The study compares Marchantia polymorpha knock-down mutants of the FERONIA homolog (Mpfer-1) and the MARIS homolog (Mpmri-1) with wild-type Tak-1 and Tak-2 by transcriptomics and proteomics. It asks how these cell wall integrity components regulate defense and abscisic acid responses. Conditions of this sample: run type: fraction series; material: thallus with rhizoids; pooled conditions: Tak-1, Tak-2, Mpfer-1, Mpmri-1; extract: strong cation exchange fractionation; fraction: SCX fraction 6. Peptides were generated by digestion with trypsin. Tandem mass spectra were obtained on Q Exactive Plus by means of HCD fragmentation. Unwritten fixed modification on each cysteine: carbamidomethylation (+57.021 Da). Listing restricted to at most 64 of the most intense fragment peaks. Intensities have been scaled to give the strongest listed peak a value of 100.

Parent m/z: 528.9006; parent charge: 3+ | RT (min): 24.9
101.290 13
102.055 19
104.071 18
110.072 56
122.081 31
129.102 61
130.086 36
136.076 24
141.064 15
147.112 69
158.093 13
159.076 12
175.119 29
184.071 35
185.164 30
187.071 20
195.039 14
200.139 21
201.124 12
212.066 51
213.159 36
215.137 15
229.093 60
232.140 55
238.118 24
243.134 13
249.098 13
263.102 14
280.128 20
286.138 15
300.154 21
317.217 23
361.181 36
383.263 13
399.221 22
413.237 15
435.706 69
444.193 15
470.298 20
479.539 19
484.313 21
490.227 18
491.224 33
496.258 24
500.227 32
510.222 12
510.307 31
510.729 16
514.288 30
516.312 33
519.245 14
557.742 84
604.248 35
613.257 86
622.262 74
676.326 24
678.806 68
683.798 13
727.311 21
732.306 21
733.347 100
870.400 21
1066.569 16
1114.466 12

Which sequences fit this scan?
NNIEDEHGSVEEGR
Estimated confidence: near certain

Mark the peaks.
102.055 imm E | 110.072 imm H | 158.093 y1-NH3 | 159.076 internal-EG-CO | 175.119 y1 | 187.071 internal-EG | 212.066 b2-NH3 | 215.137 internal-IE-CO | 229.093 b2 | 232.140 y2 | 243.134 internal-IE | 361.181 y3 | 435.706 y8 2+ | 490.227 y4 | 491.224 y9-H2O 2+ | 500.227 y9 2+ | 557.742 y10 2+ | 604.248 b11-NH3 2+ | 613.257 y11-H2O 2+ | 622.262 y11 2+ | 676.326 y6 | 678.806 y12 2+ | 727.311 y13-NH3 2+ | 733.347 y7 | 870.400 y8 | 1114.466 y10

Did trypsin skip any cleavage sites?
No, none.